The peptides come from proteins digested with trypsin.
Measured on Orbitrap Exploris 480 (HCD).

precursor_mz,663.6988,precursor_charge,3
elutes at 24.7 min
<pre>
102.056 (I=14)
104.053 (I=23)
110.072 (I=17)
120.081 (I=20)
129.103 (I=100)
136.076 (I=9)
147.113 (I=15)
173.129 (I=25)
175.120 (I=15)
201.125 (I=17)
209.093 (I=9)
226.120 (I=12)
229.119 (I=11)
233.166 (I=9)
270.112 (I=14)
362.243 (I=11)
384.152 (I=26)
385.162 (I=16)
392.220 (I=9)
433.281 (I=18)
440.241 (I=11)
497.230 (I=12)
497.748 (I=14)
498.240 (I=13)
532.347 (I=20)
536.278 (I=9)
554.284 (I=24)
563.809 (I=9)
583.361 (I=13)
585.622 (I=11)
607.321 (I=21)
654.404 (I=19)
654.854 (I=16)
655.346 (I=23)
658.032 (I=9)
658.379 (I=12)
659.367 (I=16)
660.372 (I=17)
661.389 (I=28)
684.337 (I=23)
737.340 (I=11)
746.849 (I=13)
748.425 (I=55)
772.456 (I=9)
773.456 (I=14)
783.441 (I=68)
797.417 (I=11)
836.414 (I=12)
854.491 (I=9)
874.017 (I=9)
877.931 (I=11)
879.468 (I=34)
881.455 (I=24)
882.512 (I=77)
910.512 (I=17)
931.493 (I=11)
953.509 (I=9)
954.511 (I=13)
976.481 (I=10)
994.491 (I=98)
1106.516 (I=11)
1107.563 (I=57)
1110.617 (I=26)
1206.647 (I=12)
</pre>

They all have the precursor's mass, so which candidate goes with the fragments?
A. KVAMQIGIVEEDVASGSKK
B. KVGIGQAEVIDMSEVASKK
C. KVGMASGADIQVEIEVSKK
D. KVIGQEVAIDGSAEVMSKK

The answer is B.

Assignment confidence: 0.99
Annotated peaks: 129.10 = y1-H2O | 994.49 = y9 | 882.51 = b9 | 783.44 = b8 | 1107.56 = y10 | 748.43 = y7 | 879.47 = y8 | 661.39 = y6 | 1110.62 = b11 | 554.28 = y10++ | 881.46 = y17++ | 104.05 = imm(M) | 532.35 = y5 | 654.40 = b7 | 433.28 = y4 | 201.13 = int EV-CO | 147.11 = y1 | 102.06 = imm(E) | 497.75 = y9++ | 583.36 = b6 | 1206.65 = y11 | 229.12 = int EV | 362.24 = y3 | 440.24 = y8++ | 976.48 = y9-H2O | 658.03 = p-NH3+++ | 392.22 = b8++